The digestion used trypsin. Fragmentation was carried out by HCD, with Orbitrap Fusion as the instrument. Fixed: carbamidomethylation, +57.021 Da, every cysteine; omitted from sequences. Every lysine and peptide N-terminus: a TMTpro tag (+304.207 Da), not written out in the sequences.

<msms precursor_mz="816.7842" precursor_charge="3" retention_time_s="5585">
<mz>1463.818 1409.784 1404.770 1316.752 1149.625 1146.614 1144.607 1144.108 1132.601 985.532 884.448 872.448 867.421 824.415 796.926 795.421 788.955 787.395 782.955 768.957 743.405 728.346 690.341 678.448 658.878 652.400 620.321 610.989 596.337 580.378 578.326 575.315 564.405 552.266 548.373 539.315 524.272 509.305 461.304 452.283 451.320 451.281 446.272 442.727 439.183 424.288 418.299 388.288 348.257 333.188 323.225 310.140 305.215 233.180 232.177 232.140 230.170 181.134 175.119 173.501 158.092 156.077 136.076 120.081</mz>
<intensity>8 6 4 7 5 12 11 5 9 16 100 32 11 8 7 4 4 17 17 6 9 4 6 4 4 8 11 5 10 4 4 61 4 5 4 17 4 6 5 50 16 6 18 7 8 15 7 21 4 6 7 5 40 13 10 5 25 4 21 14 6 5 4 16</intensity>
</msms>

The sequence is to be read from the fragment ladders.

Precursor: m/z 816.7842; charge: 3+; neutral mass: 2447.331 Da.

The y series goes from the C-terminus, and its starting value is water plus a proton (19.018):
y1 175.119: +156.101 = R
y2 232.140: +57.021 = G
y3 333.188: +101.048 = T
y4 446.272: +113.084 = L/I
y5 575.315: +129.043 = E
y6 690.341: +115.026 = D
y7 787.395: +97.054 = P
y8 884.448: +97.053 = P
y9 1316.752: +432.304 = K(+304.21)
y10 1463.818: +147.066 = F
MH+ - last y ion: 984.52 = a stretch that the mass alone does not identify

b series, reading in from the N-terminus, initial value a proton (1.007):
b1 452.283: +451.276 = F with the terminal +304.21
b2 509.305: +57.022 = G
b3 596.337: +87.032 = S
b4 743.405: +147.068 = F
b5 872.448: +129.043 = E
b6 985.532: +113.084 = L/I
b7 1132.601: +147.069 = F

We match the spectrum to FGSFEIFKPPDELTGR, calculated mass 2447.335 Da. Caveat: nothing in these steps tells L from I.

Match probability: 0.99
Explained peaks:
mz,ion
120.081,imm F
158.092,y1-NH3
175.119,y1
232.140,y2
305.215,cleaved tag
310.140,PPD internal
333.188,y3
424.288,a1
439.183,PPDE internal
442.727,y8++
446.272,y4
452.283,b1
509.305,b2
552.266,PPDEL internal
575.315,y5
578.326,b3-H2O
580.378,FK internal
596.337,b3
658.878,y9++
690.341,y6
743.405,b4
782.955,b8++
787.395,y7
788.955,y11++
867.421,y8-NH3
872.448,b5
884.448,y8
985.532,b6
1132.601,b7
1316.752,y9
1463.818,y10